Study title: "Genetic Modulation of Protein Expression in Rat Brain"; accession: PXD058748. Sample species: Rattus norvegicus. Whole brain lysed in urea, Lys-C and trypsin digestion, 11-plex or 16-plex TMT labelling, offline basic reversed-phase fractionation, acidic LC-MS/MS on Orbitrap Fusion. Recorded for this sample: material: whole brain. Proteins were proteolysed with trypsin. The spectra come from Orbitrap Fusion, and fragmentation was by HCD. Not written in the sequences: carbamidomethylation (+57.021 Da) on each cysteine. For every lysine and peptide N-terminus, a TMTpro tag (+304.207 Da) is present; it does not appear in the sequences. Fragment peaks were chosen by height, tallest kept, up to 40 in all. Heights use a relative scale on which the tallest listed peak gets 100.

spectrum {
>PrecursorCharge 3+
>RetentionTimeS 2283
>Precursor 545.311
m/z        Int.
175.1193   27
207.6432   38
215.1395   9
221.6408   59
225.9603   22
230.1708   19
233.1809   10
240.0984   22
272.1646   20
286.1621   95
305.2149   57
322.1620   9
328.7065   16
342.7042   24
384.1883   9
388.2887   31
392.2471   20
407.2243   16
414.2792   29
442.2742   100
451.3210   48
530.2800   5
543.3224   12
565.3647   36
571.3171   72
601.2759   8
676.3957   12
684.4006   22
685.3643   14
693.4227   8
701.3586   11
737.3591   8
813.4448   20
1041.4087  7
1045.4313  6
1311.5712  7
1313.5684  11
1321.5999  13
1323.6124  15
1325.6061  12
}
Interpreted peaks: b1 442.2742, y5^2 286.1621, y5 571.3171, b1^2 221.6408, whole tag 305.2149, a1 414.2792, y1 175.1193, y6^2 342.7042, y6 684.4006, internal-IT 215.1395
Rank 1: HYMITLEVPAR
Match confidence: about even
Measured neutral mass: 1632.911 Da